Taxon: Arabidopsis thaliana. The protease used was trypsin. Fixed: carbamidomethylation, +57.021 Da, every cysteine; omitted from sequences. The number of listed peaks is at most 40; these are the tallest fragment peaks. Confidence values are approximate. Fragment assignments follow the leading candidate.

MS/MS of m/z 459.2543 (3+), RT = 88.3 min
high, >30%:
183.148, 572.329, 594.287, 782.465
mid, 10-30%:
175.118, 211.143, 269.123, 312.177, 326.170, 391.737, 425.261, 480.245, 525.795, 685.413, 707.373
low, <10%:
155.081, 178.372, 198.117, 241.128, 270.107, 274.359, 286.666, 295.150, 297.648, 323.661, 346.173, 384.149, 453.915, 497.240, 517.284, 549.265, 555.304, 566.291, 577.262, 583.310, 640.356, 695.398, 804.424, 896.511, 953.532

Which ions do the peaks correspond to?
175.118 y1, 312.177 y2, 425.261 y3, 572.329 y4, 286.666 y4 2+, 685.413 y5, 782.465 y6, 391.737 y6 2+, 896.511 y7, 953.532 y8, 525.795 y9 2+, 583.310 y10 2+, 211.143 b2, 326.170 b3, 480.245 b5, 594.287 b6, 804.424 b8, 295.150 y2-NH3, 555.304 y4-NH3, 517.284 y9-NH3 2+, 577.262 b6-NH3, 183.148 a2, 566.291 a6, 155.081 PG internal, 269.123 PGN internal, 270.107 DPG internal, 384.149 DPGN internal

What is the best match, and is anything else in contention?
PLDPGNPLFLHR
Probability: 99%

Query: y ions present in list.
y1, y2, y3, y4, y5, y6, y7, y8, y9 and y10.